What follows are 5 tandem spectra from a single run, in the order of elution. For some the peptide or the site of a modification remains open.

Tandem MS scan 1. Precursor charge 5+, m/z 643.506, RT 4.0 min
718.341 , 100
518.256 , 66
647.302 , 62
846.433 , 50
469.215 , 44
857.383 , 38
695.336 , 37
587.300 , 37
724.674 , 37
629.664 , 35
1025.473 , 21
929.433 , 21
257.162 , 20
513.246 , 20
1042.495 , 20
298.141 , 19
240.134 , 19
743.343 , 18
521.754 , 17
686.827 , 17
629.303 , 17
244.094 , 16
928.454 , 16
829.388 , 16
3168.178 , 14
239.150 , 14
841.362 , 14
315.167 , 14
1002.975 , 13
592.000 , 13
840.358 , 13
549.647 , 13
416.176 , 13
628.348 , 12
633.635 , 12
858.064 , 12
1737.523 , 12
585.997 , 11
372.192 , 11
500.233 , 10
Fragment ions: 518.256 [y6], 647.302 [y7 +E], 718.341 [y8 +A], 846.433 [y9 +K], 587.300 [y12++ +QAQ], 695.336 [y14++ +TD], 724.674 [y22+++], 257.162 [b3 +GKA], 372.192 [b4 +D], 628.348 [b7 +AGK], 928.454 [b10 +EGN], 1042.495 [b11 +N], 521.754 [b11++], 315.167 [y3-H2O], 686.827 [y14-NH3++], 929.433 [y19-NH3++], 239.150 [b3-H2O], 240.134 [b3-NH3], 1025.473 [b11-NH3], 513.246 [b11-NH3++], 840.358 [b18-NH3++], 244.094 [int. EN], 298.141 [int. PAE], 416.176 [int. TDQA]
Likeliest peptide: GKADAGKEGNNPAENGDAKTDQAQKAEGAGDAK
How sure: 90%
Formula: C128H209N43O54
Bonds covered: 11 of 32
Source protein: Non-histone chromosomal protein HMG-17 (HMGN2, P05204)
Protein's organism: Homo sapiens
Order not fixed by the main ion series: G1-A3, A5-K7, E8-N10, P12-K19, T20-D21, Q22-Q24, G28-K33

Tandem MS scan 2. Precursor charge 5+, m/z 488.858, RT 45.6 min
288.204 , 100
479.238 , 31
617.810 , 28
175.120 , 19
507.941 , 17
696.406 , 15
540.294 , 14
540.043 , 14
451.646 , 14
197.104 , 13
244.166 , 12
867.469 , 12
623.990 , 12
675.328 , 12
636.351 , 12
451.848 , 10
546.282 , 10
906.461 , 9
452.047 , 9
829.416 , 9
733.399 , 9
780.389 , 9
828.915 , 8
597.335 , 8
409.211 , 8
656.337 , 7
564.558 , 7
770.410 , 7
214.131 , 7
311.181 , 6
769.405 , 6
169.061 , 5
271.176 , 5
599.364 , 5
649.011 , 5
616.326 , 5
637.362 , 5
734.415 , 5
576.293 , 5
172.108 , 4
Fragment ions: 175.120 [y1 +R], 288.204 [y2 +I], 696.406 [y6], 597.335 [y10++], 507.941 [y13+++ +GRD], 546.282 [y14+++ +D], 616.326 [y16+++ +PL], 451.646 [y20^5], 271.176 [y2-NH3], 169.061 [b2-H2O], 479.238 [b5-H2O], 576.293 [b6-H2O], 214.131 [int. GR], 311.181 [int. PGR], 409.211 [int. PPVD], 636.351 [int. PPLDGR], 451.848 [y20^5 13C], 452.047 [y20^5 13C2]
Likeliest peptide: EGPGRPPLDGRDHFGRPPVDIR
How sure: 90%
Formula: C106H166N36O31
Bonds covered: 8 of 21
Source protein: SR-related and CTD-associated factor 8 (SCAF8, Q9UPN6)
Protein's organism: Homo sapiens
Order not fixed by the main ion series: E1-G2, P3-P6, P7-L8, G10-D12, H13-R16, P17-D20

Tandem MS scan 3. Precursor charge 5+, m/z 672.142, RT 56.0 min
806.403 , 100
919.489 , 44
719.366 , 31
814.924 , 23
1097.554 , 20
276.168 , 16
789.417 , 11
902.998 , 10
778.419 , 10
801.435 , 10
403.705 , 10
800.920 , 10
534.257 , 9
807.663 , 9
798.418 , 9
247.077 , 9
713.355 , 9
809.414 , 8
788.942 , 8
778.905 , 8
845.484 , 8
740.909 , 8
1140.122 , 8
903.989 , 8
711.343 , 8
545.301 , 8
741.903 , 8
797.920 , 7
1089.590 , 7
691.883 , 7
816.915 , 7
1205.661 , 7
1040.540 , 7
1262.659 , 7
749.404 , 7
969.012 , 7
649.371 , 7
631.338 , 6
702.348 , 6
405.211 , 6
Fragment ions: 276.168 [y2 +TR], 405.211 [y3 +E], 534.257 [y4 +E], 719.366 [y6 +GK], 806.403 [y7 +S], 403.705 [y7++], 919.489 [y8 +L], 1089.590 [y10 +GL], 545.301 [y10++], 711.343 [y13++ +C[Carbamidomethyl]GD], 247.077 [b2 +MD], 814.924 [b14++], 702.348 [y6-NH3]
Likeliest peptide: MDTEEARPAKRPVFPPLC[Carbamidomethyl]GDGLLSGKEETR
How sure: 90%
Formula: C143H234N42O47S2
Bonds covered: 10 of 29
Source protein: RNA-binding protein PNO1 (PNO1, Q9NRX1)
Protein's organism: Homo sapiens
Order not fixed by the main ion series: M1-D2, T3-F14, P15-L17, C18-D20, G21-L22, G25-K26, T29-R30

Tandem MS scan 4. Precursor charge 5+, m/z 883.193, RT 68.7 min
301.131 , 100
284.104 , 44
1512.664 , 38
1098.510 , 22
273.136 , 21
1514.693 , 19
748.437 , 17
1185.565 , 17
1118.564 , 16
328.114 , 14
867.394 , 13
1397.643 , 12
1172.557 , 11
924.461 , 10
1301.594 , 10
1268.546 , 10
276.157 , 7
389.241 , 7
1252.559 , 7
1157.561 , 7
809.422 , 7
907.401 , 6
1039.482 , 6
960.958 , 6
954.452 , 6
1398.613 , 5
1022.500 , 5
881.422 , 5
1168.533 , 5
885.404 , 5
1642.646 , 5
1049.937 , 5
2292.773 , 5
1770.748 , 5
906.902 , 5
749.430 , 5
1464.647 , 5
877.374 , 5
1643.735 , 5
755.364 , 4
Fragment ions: 276.157 [y2 +EK], 389.241 [y3 +L], 809.422 [y6 +C[Carbamidomethyl]FI], 924.461 [y7 +D], 1039.482 [y8 +D], 1168.533 [y9 +E], 1642.646 [y13], 1770.748 [y14 +K], 1098.510 [y18++], 867.394 [y21+++ +PC[Carbamidomethyl]F], 301.131 [b2 +YH], 906.902 [b14++], 273.136 [a2], 328.114 [int. PDD], 907.401 [b14++ 13C]
Likeliest peptide: YHPFLYDRETYPDDPC[Carbamidomethyl]FPSKLKDEDDEDDC[Carbamidomethyl]FILEK
How sure: 90%
Formula: C197H279N45O67S2
Bonds covered: 11 of 34
Source protein: Structural maintenance of chromosomes flexible hinge domain-containing protein 1 (SMCHD1, A6NHR9)
Protein's organism: Homo sapiens
Order not fixed by the main ion series: Y1-H2, P3-D14, P15-F17, P18-L21, D23-D26, C30-I32, E34-K35

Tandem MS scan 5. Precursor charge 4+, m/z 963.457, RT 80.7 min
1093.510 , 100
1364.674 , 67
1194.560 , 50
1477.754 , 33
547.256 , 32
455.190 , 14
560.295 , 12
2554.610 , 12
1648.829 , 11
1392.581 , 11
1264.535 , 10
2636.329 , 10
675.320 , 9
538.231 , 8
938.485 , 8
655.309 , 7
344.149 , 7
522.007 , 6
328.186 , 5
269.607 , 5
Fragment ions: 560.295 [y4], 675.320 [y5 +D], 1093.510 [y9], 547.256 [y9++], 1194.560 [y10 +T], 1364.674 [y12 +GI], 1477.754 [y13 +I], 328.186 [b3 +DIV], 344.149 [int. VED], 455.190 [int. PQND], 655.309 [int. PQNDTV]
Likeliest peptide: DIVEDEDDDFLKGEVPQNDTVIGITPSSFDTHFR
How sure: 60%

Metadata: The specimen is from Homo sapiens. Digestion: trypsin. Precursor fragmentation: HCD.